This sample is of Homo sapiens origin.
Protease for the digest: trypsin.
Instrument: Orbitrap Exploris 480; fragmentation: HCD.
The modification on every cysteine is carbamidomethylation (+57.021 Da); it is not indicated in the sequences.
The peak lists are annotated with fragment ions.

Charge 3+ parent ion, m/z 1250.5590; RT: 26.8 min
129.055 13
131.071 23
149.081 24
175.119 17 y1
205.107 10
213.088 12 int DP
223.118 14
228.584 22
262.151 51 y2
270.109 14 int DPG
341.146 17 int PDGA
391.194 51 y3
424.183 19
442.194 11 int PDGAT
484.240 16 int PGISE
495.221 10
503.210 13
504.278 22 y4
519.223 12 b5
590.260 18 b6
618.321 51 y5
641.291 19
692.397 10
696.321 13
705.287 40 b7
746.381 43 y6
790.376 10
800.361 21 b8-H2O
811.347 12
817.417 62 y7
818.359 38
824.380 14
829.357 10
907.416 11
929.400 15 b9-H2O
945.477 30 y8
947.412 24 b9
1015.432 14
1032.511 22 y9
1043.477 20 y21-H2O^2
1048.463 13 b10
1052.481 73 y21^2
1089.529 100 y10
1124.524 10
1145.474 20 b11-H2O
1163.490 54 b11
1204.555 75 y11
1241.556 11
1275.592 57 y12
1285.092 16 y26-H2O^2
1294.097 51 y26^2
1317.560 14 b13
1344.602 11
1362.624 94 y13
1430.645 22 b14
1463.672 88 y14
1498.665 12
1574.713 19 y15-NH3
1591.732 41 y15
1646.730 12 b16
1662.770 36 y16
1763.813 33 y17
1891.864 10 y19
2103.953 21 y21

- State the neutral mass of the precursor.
  It comes to 3748.655 Da, via (m/z − 1.00728) × 3.

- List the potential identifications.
  MATSQADIETDPGISEPDGATAQTSADGSQAQNLESR (99%)

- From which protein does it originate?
  Melanoma-associated antigen D1 (MAGED1, Q9Y5V3), residues 205 to 241.

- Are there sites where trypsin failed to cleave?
  There are none.